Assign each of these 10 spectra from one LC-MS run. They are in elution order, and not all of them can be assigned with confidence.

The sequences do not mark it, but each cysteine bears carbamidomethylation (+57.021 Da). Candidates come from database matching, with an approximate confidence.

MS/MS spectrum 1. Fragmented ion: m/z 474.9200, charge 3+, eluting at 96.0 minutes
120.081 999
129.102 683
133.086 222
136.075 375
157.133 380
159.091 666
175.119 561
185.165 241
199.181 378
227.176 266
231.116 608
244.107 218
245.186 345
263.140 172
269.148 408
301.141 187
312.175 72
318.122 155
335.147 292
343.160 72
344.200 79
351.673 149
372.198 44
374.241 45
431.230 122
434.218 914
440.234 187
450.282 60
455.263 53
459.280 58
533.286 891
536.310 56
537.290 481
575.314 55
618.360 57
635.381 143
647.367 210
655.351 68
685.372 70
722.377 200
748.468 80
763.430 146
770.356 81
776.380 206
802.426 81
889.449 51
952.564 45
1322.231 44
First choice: AKEFGIGWVVCR via the M+1 peak
Estimated confidence: 90%
Modified residues: only the fixed ones; Chemical formula: C65H100N18O16S; Share of listed intensity explained: 43%; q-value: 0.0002; Neutral mass: 1421.738 Da (M+1 peak)
Labelled peaks:
| m/z | ion |
|---|---|
| 175.119 | y1 |
| 335.147 | y2 |
| 434.218 | y3 |
| 533.286 | y4 |
| 776.380 | y6 |
| 889.449 | b8 |
| 318.122 | y2-17 |
| 351.673 | y5-17^2 |
| 685.372 | b7-18 |
| 244.107 | int GW |
| 120.081 | imm(F) |
| 159.091 | imm(W) |

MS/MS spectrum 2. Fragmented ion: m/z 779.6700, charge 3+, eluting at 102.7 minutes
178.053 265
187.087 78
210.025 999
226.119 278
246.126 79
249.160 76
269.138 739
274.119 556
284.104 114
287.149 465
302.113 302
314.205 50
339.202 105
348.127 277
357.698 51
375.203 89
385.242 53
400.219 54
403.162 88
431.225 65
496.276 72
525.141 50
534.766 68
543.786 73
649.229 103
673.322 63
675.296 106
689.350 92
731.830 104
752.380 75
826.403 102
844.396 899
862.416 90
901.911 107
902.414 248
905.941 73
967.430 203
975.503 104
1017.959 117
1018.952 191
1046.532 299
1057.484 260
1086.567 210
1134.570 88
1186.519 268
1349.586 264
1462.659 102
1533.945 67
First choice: DWTMDPQLYEACHQEAVSR via the M+1 peak
Estimated confidence: 99%
Modified residues: only the fixed ones; Chemical formula: C99H146N28O34S2; Share of listed intensity explained: 48%; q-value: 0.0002; Neutral mass: 2335.988 Da (M+1 peak)
Labelled peaks:
| m/z | ion |
|---|---|
| 689.350 | y6 |
| 826.403 | y7 |
| 1057.484 | y9 |
| 1186.519 | y10 |
| 1349.586 | y11 |
| 675.296 | y11^2 |
| 1462.659 | y12 |
| 731.830 | y12^2 |
| 844.396 | y14^2 |
| 901.911 | y15^2 |
| 967.430 | y16^2 |
| 1017.959 | y17^2 |
| 302.113 | b2 |
| 403.162 | b3 |
| 649.229 | b5 |
| 284.104 | b2-18 |
| 274.119 | a2 |
| 226.119 | int PQ |
| 339.202 | int PQL |
| 902.414 | y15^2 iso1 |

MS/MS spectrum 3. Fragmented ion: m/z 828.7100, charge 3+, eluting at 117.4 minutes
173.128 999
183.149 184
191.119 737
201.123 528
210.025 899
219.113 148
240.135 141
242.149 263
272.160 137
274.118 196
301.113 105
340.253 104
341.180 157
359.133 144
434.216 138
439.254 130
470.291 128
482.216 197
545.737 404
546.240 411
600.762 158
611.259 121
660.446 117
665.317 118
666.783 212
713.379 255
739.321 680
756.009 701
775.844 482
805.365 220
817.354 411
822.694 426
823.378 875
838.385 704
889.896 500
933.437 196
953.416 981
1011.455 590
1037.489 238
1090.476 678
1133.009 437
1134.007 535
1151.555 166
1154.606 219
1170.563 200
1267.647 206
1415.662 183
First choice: AFGWDKLDAFNQHDVQEFCR via the M+1 peak
Estimated confidence: 99%
Modified residues: only the fixed ones; Chemical formula: C111H155N31O33S; Share of listed intensity explained: 55%; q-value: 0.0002; Neutral mass: 2483.108 Da (M+1 peak)
Labelled peaks:
| m/z | ion |
|---|---|
| 482.216 | y3 |
| 611.259 | y4 |
| 739.321 | y5 |
| 838.385 | y6 |
| 953.416 | y7 |
| 1090.476 | y8 |
| 545.737 | y8^2 |
| 666.783 | y10^2 |
| 775.844 | y12^2 |
| 889.896 | y14^2 |
| 1011.455 | y16^2 |
| 1133.009 | y18^2 |
| 219.113 | b2 |
| 933.437 | b8 |
| 1151.555 | b10 |
| 823.378 | b14^2 |
| 600.762 | y9-18^2 |
| 191.119 | a2 |
| 822.694 | prec-17^3 |
| 359.133 | int GWD |
| 546.240 | y8^2 iso1 |

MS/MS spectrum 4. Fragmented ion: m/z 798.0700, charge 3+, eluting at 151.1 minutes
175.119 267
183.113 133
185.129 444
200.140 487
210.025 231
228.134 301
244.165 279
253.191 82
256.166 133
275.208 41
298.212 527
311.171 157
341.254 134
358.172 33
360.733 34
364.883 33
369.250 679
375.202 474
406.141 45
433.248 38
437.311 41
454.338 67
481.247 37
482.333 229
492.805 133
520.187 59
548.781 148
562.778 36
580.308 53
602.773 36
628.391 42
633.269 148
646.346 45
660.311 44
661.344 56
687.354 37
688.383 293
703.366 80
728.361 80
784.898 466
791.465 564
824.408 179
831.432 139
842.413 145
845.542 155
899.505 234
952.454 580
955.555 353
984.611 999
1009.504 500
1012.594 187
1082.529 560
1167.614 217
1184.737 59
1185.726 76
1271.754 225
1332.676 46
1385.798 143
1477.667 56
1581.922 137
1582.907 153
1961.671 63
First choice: NLFLGYDLPFDRHDWIVDR via the M+1 peak
Estimated confidence: 99%
Modified residues: none; Chemical formula: C112H159N29O30; Share of listed intensity explained: 31%; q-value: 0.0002; Neutral mass: 2391.188 Da (M+1 peak)
Labelled peaks:
| m/z | ion |
|---|---|
| 175.119 | y1 |
| 688.383 | y5 |
| 548.781 | y8^2 |
| 728.361 | y11^2 |
| 784.898 | y12^2 |
| 842.413 | y13^2 |
| 952.454 | y15^2 |
| 1082.529 | y17^2 |
| 228.134 | b2 |
| 375.202 | b3 |
| 358.172 | b3-17 |
| 200.140 | a2 |
| 481.247 | int FLGY |

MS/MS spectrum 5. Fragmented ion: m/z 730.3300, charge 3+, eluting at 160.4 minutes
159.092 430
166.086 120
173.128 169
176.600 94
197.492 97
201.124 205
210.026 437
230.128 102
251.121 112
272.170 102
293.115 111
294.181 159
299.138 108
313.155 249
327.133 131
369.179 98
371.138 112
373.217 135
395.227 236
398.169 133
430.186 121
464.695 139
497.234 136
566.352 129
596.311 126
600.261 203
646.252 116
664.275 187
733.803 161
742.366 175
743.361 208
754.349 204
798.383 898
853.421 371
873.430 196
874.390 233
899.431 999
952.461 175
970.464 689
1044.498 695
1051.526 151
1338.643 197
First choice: GAFDSWYYEVATGSCVTFK via the M+1 peak
Estimated confidence: 90%
Modified residues: only the fixed ones; Chemical formula: C101H138N22O31S; Share of listed intensity explained: 50%; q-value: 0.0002; Neutral mass: 2187.968 Da (M+1 peak)
Labelled peaks:
| m/z | ion |
|---|---|
| 294.181 | y2 |
| 395.227 | y3 |
| 798.383 | y7 |
| 899.431 | y8 |
| 970.464 | y9 |
| 664.275 | b6 |
| 952.461 | y9-18 |
| 1051.526 | y10-18 |
| 754.349 | y13-17^2 |
| 646.252 | b6-18 |
| 173.128 | int VT-28 |
| 201.124 | int VT |
| 293.115 | int YE |
| 299.138 | int YY-28 |
| 327.133 | int YY |
| 159.092 | imm(W) |

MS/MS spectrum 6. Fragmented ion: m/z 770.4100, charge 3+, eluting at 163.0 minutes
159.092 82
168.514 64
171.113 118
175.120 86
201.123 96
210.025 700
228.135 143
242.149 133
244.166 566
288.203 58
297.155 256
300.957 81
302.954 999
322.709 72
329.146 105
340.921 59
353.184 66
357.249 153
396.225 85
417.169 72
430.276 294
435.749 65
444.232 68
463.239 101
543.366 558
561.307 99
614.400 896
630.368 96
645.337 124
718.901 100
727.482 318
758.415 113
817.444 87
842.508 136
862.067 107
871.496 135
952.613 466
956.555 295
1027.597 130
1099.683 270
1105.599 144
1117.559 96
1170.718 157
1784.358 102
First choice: LNSVFFVNSGSEANDLALALAR via the M+1 peak
Estimated confidence: 85%
Runners-up: LNSVFFVN[Deamidated]SGSEANDLALALAR, probability 5%
A deamidated peptide is hard to tell from a heavier isotope of the unmodified one.
Modified residues: none; Chemical formula: C102H162N28O33; Share of listed intensity explained: 37%; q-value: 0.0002; Neutral mass: 2308.208 Da (M+1 peak)
Labelled peaks for the first candidate:
| m/z | ion |
|---|---|
| 175.120 | y1 |
| 430.276 | y4 |
| 543.366 | y5 |
| 614.400 | y6 |
| 727.482 | y7 |
| 842.508 | y8 |
| 956.555 | y9 |
| 1027.597 | y10 |
| 228.135 | b2 |
| 561.307 | b5 |
| 297.155 | b3-18 |
| 396.225 | b4-18 |

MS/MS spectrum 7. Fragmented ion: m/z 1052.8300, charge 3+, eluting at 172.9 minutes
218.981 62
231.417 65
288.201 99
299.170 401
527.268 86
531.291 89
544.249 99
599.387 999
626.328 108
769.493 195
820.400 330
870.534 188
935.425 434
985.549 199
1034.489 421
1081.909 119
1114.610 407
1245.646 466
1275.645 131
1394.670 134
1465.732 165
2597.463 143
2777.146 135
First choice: QAVPMVSEGIECFGGQGYMEDTGLPTLLR via the M+1 peak
Estimated confidence: 80%
Runners-up: QAVPMVSEGIECFGGQ[Deamidated]GYMEDTGLPTLLR, probability 10%
A deamidated peptide is hard to tell from a heavier isotope of the unmodified one.
Neutral mass: 3155.468 Da (M+1 peak)
Labelled peaks for the first candidate:
| m/z | ion |
|---|---|
| 288.201 | y2 |
| 599.387 | y5 |
| 769.493 | y7 |
| 870.534 | y8 |
| 985.549 | y9 |
| 1114.610 | y10 |
| 1245.646 | y11 |
| 1465.732 | y13 |
| 299.170 | b3 |
| 527.268 | b5 |
| 626.328 | b6 |

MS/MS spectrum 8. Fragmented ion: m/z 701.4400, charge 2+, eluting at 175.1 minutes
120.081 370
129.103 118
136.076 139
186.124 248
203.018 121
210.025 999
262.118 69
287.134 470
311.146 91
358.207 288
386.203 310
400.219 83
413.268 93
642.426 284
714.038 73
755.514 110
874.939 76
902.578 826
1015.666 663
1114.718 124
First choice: TANVIFLLQIIR via the M+1 peak
Estimated confidence: 90%
Modified residues: none; Chemical formula: C66H113N17O16; Share of listed intensity explained: 62%; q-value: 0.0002; Neutral mass: 1400.865 Da (M+1 peak)
Labelled peaks:
| m/z | ion |
|---|---|
| 642.426 | y5 |
| 755.514 | y6 |
| 902.578 | y7 |
| 1015.666 | y8 |
| 1114.718 | y9 |
| 287.134 | b3 |
| 386.203 | b4 |
| 358.207 | a4 |
| 120.081 | imm(F) |

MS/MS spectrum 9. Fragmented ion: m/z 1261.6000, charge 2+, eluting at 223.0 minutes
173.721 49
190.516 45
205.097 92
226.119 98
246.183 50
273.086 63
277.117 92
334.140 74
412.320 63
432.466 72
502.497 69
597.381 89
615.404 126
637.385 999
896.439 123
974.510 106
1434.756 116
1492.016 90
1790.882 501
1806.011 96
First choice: GFEFSYPQMFEALEEDLELVK via the M+1 peak
Estimated confidence: 90%
Modified residues: none; Chemical formula: C117H169N23O37S; Share of listed intensity explained: 31%; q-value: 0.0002; Neutral mass: 2521.185 Da (M+1 peak)
Labelled peaks:
| m/z | ion |
|---|---|
| 246.183 | y2 |
| 974.510 | y8 |
| 1434.756 | y12 |
| 1790.882 | y15 |
| 205.097 | b2 |
| 334.140 | b3 |

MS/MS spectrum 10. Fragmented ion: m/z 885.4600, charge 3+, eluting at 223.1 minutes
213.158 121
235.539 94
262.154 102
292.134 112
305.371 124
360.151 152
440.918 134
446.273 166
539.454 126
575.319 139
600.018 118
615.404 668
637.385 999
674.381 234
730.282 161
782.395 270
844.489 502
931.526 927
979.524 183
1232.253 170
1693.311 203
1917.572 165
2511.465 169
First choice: LVSSDFLQSIPFDCISGLVEAISR via the M+1 peak
Estimated confidence: 90%
Modified residues: only the fixed ones; Chemical formula: C118H189N29O38S; Share of listed intensity explained: 41%; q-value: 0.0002; Neutral mass: 2653.358 Da (M+1 peak)
Labelled peaks:
| m/z | ion |
|---|---|
| 262.154 | y2 |
| 446.273 | y4 |
| 575.319 | y5 |
| 674.381 | y6 |
| 844.489 | y8 |
| 931.526 | y9 |
| 782.395 | y14^2 |
| 213.158 | b2 |

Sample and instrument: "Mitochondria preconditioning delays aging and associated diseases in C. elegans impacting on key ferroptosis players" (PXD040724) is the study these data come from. The sample is from Caenorhabditis elegans. Sample conditions: material: whole worms; extract: tryptic digest of worm lysate. Enzyme used for proteolysis: trypsin. Instrument: Q Exactive.